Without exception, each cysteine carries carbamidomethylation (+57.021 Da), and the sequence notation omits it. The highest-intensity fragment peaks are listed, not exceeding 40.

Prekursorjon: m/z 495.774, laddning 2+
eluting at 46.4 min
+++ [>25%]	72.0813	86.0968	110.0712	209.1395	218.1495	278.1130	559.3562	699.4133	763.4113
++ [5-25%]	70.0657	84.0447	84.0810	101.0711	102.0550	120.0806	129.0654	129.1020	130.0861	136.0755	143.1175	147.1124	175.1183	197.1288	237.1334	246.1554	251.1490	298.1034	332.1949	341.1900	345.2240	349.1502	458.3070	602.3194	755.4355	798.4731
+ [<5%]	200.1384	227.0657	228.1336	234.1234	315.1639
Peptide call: GAVGM[+15.9949]TLVAR
Estimated confidence: 0.99
Molecular formula: C41H75N13O13S
Monoisotopic mass: 989.5328 Da
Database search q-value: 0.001
Protein: Uncharacterized protein (CHLRE_13g563150v5, A8HR93)
Residues: 121-130
Labelled peaks: 175.1183 y1, 246.1554 y2, 345.2240 y3, 458.3070 y4, 559.3562 y5, 763.4113 y7, 129.0654 b2, 228.1336 b3, 699.4133 y7-CH4SO, 101.0711 a2, 200.1384 a3, 72.0813 immonium V, 86.0968 immonium L/I

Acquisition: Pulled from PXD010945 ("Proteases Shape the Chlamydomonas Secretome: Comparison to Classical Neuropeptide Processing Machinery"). Derived from Chlamydomonas reinhardtii. The sample: material: soluble secretome of mating gametes; extract: SDS-PAGE gel slice, tryptic digest. Digest: trypsin. Spectrometer: Orbitrap Fusion.